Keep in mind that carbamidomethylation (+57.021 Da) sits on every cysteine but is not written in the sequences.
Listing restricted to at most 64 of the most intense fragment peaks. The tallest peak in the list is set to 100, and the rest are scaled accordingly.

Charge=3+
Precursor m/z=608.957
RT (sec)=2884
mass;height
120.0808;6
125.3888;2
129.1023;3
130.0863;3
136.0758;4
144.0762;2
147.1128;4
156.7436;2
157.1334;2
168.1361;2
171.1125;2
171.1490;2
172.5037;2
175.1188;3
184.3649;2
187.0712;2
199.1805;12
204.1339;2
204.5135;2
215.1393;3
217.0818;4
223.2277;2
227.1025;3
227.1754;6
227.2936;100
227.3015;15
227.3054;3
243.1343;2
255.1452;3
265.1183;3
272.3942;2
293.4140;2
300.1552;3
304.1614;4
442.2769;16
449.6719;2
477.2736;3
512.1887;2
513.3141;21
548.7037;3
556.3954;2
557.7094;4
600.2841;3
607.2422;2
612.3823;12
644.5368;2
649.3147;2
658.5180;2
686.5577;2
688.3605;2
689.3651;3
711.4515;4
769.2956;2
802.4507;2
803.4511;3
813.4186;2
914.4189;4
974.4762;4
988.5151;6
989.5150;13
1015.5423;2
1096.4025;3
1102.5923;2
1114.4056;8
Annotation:
| m/z | ion |
|---|---|
| 175.1188 | y1+ |
| 442.2769 | y4+ |
| 513.3141 | y5+ |
| 612.3823 | y6+ |
| 711.4515 | y7+ |
| 187.0712 | b2+ |
| 769.2956 | b7+ |
| 449.6719 | b8++ |
| 1114.4056 | b10+ |
| 557.7094 | b10++ |
| 607.2422 | b11++ |
| 255.1452 | y2-NH3+ |
| 1096.4025 | b10-H2O+ |
| 548.7037 | b10-H2O++ |
| 300.1552 | int. GIE |
Best hit: GQ(deam)DHCGIESEVVAGIPR
Probability: 95%
PTMs: deamidation on Q2 | Chemical formula: C75H121N23O28S | Explained intensity: 25% | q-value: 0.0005 | Source protein: Cathepsin B (CTSB, P07858) | Residues: 315-331 | Residues the ladder does not order: G1-Q2, D3-I7, S9-E10, G14-P16

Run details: The sample analysed here came from Homo sapiens. Protease used: trypsin. Instrument: Orbitrap Exploris 480; fragmentation: HCD.